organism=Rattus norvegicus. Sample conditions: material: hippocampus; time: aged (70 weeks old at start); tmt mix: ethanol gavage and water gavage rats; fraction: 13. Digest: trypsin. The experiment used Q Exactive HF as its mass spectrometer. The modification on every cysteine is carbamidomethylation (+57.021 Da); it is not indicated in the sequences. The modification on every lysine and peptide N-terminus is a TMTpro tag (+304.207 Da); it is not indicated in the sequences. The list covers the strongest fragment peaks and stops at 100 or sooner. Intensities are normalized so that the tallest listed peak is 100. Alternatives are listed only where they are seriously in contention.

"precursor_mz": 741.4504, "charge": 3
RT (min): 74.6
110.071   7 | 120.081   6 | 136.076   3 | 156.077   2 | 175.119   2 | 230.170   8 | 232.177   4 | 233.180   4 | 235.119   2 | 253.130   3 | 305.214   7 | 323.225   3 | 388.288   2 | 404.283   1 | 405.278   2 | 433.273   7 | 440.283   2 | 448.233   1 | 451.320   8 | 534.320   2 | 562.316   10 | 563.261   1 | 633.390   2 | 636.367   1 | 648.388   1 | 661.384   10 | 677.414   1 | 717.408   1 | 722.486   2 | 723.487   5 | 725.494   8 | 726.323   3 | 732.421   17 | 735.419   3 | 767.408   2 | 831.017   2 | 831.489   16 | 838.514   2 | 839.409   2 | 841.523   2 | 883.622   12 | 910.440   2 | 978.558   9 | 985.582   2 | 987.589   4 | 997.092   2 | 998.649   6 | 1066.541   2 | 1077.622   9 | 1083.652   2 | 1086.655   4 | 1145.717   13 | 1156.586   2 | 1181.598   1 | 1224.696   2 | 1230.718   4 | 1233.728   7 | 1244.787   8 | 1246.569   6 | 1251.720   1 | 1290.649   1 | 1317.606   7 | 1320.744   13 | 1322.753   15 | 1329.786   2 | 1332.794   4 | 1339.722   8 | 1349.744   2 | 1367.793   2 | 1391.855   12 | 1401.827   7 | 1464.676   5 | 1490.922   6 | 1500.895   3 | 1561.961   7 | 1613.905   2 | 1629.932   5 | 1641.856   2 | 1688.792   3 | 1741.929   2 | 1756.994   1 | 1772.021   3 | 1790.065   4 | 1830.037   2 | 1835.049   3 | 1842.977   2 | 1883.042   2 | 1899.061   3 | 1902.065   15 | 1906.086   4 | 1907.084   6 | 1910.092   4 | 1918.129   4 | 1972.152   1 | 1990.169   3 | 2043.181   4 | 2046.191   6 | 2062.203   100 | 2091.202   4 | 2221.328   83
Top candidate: QEVAVFVFDKK 99%
Modified residues: only the fixed ones; Chemical formula: C86[13C]21H171N17[15N]6O26; Bonds covered: 10 of 10; Observed mass: 2221.329 Da; Order not fixed by the main ion series: none
Peak assignments:
120.081	immonium F
305.214	cleaved tag
405.278	a1
433.273	b1
451.320	y1
534.320	a2
562.316	b2
633.390	a3
661.384	b3
732.421	b4
831.017	y9++
831.489	b5
883.622	y2
978.558	b6
998.649	y3
1077.622	b7
1145.717	y4
1224.696	b8
1244.787	y5
1339.722	b9
1391.855	y6
1490.922	y7
1561.961	y8
1772.021	b10
1790.065	y10